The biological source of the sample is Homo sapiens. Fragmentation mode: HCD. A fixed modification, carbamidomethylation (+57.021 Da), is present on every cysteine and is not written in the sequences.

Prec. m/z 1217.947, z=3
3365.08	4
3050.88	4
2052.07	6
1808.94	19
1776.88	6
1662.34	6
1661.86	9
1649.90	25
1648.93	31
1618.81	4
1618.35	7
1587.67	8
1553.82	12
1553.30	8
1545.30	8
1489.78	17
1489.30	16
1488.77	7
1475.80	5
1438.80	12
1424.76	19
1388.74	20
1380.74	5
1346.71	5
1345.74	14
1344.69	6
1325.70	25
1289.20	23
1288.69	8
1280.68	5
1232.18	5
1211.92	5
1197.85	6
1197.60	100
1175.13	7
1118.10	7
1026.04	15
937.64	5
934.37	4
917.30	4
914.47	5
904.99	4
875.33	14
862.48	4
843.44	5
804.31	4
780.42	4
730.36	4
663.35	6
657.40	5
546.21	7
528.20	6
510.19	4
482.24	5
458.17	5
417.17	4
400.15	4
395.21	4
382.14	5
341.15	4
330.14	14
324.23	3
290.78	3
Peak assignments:
395.21  y3 +YGR
482.24  y4 +S
730.36  y6 +TF
843.44  y7 +L
914.47  y8 +A
1197.60  y10 +PW
1325.70  y11 +K
663.35  y11²⁺
1438.80  y12 +L
1648.93  y14 +PL
1808.94  y15 +C
904.99  y15²⁺
1026.04  y17²⁺ +NK
1118.10  y19²⁺ +AI
1175.13  y20²⁺ +N
1289.20  y22²⁺ +N(+0.98)L
1345.74  y23²⁺ +I
1424.76  y25²⁺ +AS
1489.30  y26²⁺ +E
1553.82  y27²⁺ +E
1618.35  y28²⁺ +E
1661.86  y29²⁺ +S
330.14  b4
417.17  b5 +S
546.21  b6 +E
804.31  b8 +EE
875.33  b9 +A
1280.68  y22-NH3²⁺
1380.74  y24-NH3²⁺
1545.30  y27-NH3²⁺
400.15  b5-NH3
528.20  b6-H2O
1211.92  prec-H2O³⁺
324.23  int. PLL
Peptide matches: {"SGGQSEEEASIN(+0.98)LNAINKCPLLKPWALTFSYGR": "35%", "SGGQSEEEASINLN(+0.98)AINKCPLLKPWALTFSYGR": "30%", "SGGQSEEEASINLNAINKCPLLKPWALTFSYGR at M+1": "20%"}
Precursor neutral mass: 3650.819 Da